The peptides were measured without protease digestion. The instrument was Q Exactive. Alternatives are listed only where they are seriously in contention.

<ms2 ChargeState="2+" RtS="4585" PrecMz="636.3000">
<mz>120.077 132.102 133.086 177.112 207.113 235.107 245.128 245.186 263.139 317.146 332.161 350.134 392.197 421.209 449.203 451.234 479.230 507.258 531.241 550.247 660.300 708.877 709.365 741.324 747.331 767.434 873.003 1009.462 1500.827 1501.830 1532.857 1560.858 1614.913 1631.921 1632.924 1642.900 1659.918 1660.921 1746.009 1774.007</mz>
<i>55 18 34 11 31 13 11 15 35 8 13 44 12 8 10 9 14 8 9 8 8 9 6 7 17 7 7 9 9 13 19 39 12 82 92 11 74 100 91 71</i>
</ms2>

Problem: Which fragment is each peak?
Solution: [(207.113, "a(2)"), (235.107, "b(2)"), (245.128, "y(2)-H2O"), (263.139, "y(2)"), (350.134, "b(3)"), (392.197, "y(3)-H2O"), (421.209, "a(4)"), (449.203, "b(4)"), (507.258, "y(4)"), (550.247, "b(5)"), (660.300, "b(6)-H2O"), (747.331, "b(7)-H2O"), (1009.462, "b(9)")]

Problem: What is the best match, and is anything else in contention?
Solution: SFDVTQSPFFP (0.99)

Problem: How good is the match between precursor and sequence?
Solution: From the calculated m/z, 636.3008, an error of -1.2 ppm follows.

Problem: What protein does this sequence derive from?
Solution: Retrotransposon-derived protein PEG10 (PEG10, Q86TG7), residues 431 to 441.

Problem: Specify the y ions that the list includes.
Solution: y2 and y4.